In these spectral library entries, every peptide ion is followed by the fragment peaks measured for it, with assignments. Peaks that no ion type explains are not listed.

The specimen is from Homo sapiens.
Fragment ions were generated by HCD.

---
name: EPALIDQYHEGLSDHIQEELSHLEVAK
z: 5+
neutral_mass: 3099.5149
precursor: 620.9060
mzs: [110.071, 129.101, 130.086, 136.075, 147.112, 200.138, 201.122, 209.091, 218.149, 280.127, 317.216, 348.704, 357.174, 392.221, 393.211, 428.250, 446.257, 544.209, 559.341, 632.824, 633.322, 696.402, 698.375, 724.364, 859.736, 860.071, 952.981, 953.477, 1017.498, 1025.554, 1265.634]
intensities: [1.00, 0.59, 0.44, 0.18, 0.37, 0.17, 0.25, 0.70, 0.37, 0.08, 0.28, 0.46, 0.20, 0.19, 0.71, 0.08, 0.42, 0.08, 0.52, 0.17, 0.53, 0.43, 0.20, 0.28, 0.21, 0.44, 0.19, 0.29, 0.16, 0.09, 0.09]
ann: ["H immonium", "y1-H2O", "y1-NH3", "Y immonium", "y1", "y2-H2O", "y2-NH3", "b2-H2O", "y2", "b3-H2O", "y3", "y6 2+", "int IDQ", "y7 2+", "b4-H2O", "y4-H2O", "y4", "int DQYH", "y5", "y11-H2O 2+", "y11-NH3 2+", "y6", "y12 2+", "y19 3+", "y22 3+", "y22 3+ 13C", "y17 2+", "y17 2+ 13C", "y18 2+", "y9", "y11-NH3"]
Confidence: very strong, 99%

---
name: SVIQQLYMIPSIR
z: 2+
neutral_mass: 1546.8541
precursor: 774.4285
mzs: [136.075, 158.092, 159.112, 173.127, 175.118, 185.091, 187.107, 201.122, 242.148, 257.122, 271.174, 282.179, 288.202, 300.189, 370.207, 375.232, 405.211, 410.237, 428.251, 454.273, 455.257, 472.285, 483.290, 521.276, 538.292, 556.306, 585.368, 615.830, 651.376, 669.389, 716.407, 814.438, 862.437, 879.469, 992.552, 1102.599, 1103.593, 1120.612, 1231.637, 1248.664, 1361.744]
intensities: [0.04, 0.01, 0.15, 0.08, 0.13, 0.01, 0.15, 0.03, 0.20, 0.08, 0.02, 0.04, 0.01, 0.05, 0.10, 0.02, 0.02, 0.04, 0.01, 0.05, 0.15, 1.00, 0.01, 0.03, 0.07, 0.04, 0.24, 0.07, 0.04, 0.03, 0.31, 0.02, 0.06, 0.51, 0.27, 0.02, 0.05, 0.21, 0.02, 0.06, 0.01]
ann: ["Y immonium", "y1-NH3", "a2", "int SI-CO", "y1", "int PS", "b2", "int SI", "int IQ", "int QQ", "y2-NH3", "b3-H2O", "y2", "b3", "int IQQ", "y3", "int QLY", "b4-H2O", "b4", "y4-H2O", "y4-NH3", "y4", "int IQQL", "int LYMI", "b5-H2O", "b5", "y5", "y10-H2O 2+", "b6-H2O", "b6", "y6", "b7-H2O", "y7-NH3", "y7", "y8", "y9-H2O", "y9-NH3", "y9", "y10-NH3", "y10", "y11"]
Confidence: very strong, 99%